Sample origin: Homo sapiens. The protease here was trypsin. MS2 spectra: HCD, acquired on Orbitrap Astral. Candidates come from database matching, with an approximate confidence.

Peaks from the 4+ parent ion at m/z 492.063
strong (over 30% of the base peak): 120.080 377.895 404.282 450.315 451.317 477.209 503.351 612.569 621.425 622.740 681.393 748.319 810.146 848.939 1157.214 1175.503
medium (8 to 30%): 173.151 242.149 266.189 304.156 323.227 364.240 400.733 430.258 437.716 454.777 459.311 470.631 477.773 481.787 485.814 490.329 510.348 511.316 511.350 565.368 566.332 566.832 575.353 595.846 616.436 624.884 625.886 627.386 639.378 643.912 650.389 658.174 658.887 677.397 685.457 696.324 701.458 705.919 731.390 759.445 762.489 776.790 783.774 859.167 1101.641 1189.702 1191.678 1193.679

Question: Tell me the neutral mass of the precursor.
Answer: The expression (m/z − 1.00728) × 4 evaluates to 1964.223 Da.

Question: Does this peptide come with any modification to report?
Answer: Yes. What should be reported: a TMTpro tag on the N-terminus and a TMTpro tag on K11.

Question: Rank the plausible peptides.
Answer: [TMTpro]-VVISLQLTAEK[TMTpro]R [0.99]

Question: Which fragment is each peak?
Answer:
m/z 454.777: y5^2
m/z 511.316: y6^2
m/z 575.353: y7^2
m/z 404.282: b1
m/z 503.351: b2
m/z 616.436: b3
m/z 566.832: y7-NH3^2
m/z 685.457: b4-H2O

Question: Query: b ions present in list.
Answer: b1, b2 and b3.